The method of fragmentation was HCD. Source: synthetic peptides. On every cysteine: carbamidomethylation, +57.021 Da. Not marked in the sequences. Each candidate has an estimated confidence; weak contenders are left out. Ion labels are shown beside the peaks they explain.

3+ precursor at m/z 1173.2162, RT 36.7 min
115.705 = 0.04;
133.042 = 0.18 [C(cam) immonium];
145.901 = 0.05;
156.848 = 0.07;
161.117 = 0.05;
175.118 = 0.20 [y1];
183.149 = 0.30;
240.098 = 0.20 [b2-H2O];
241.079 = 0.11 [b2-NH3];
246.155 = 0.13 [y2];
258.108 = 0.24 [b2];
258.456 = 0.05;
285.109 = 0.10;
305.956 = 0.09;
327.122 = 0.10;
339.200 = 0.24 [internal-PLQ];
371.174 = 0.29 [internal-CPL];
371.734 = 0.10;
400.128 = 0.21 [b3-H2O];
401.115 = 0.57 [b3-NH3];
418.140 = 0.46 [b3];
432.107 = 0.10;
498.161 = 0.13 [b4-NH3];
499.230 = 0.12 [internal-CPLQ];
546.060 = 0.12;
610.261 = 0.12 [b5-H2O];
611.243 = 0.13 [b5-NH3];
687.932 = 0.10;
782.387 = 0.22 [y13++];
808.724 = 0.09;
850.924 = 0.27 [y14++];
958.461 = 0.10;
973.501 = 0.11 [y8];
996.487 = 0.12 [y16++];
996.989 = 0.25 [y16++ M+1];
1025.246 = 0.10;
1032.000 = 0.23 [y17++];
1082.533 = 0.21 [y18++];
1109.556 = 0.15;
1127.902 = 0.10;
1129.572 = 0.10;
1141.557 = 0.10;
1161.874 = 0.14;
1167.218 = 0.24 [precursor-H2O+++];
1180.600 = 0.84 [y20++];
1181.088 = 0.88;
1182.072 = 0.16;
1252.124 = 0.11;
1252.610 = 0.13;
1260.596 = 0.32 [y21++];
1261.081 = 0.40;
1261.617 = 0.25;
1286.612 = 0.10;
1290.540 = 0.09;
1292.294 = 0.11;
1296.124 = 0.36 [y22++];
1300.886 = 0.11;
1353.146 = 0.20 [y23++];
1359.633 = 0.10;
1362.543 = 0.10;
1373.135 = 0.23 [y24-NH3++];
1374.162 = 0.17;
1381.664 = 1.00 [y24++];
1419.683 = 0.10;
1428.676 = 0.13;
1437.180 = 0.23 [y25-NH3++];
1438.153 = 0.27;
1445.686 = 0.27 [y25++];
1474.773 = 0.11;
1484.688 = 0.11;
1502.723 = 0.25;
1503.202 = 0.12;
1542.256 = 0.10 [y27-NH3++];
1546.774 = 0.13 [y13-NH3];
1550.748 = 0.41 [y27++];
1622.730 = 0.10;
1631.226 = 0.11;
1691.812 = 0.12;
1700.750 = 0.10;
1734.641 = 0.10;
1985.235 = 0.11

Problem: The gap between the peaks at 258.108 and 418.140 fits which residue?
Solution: The residue matching the gap of 160.032 is cysteine (C) with carbamidomethylation, residue mass 160.031.

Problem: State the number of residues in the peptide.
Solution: Number of residues: 30.

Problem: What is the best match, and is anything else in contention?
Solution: QECPLQGNACPVTAYQHSFQVENQELSRAR (0.99)